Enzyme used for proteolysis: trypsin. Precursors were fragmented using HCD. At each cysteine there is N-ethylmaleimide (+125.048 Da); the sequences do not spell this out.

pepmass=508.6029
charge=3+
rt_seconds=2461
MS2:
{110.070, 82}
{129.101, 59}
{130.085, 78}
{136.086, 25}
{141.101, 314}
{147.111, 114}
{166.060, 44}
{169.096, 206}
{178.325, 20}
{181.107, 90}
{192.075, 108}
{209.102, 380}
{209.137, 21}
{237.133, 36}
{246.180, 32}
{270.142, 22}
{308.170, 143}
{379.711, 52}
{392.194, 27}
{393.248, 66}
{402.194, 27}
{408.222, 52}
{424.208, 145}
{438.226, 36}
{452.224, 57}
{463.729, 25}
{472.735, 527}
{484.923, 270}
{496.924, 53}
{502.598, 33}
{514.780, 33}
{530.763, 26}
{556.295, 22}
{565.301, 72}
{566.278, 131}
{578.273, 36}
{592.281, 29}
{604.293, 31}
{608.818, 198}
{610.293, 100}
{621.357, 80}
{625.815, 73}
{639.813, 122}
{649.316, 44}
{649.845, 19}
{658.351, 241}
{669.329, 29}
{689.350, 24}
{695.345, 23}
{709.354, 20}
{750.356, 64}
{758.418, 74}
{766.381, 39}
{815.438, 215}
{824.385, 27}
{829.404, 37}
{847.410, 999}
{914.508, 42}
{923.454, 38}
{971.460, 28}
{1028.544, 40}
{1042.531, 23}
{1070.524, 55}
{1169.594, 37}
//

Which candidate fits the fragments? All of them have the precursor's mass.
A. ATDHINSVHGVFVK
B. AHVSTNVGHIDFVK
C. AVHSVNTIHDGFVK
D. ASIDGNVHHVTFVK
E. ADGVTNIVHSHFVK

Answer: B, AHVSTNVGHIDFVK.

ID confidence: almost certain
Peak annotations: 110.070 = Imm-H; 129.101 = y1-H2O; 130.085 = y1-NH3; 147.111 = y1; 181.107 = a2; 209.102 = b2; 209.137 = internal HV-CO; 237.133 = internal HV; 246.180 = y2; 308.170 = b3; 379.711 = y6(2+); 393.248 = y3; 402.194 = internal VSTN; 408.222 = y7(2+); 452.224 = b9(2+); 484.923 = y13(3+); 502.598 = precursor-H2O(3+); 514.780 = y9(2+); 556.295 = y10-H2O(2+); 565.301 = y10(2+); 566.278 = b11(2+); 592.281 = b6-H2O; 608.818 = y11(2+); 610.293 = b6; 621.357 = y5; 639.813 = b12(2+); 658.351 = y12(2+); 689.350 = b13(2+); 709.354 = b7; 758.418 = y6; 766.381 = b8; 815.438 = y7; 914.508 = y8; 1028.544 = y9
Likely co-fragmented peptide: APPTAWGMGK, 2+, precursor 508.25. Ions: 169.096 = b2; 392.194 = y4; 578.273 = y5; 750.356 = y7; 847.410 = y8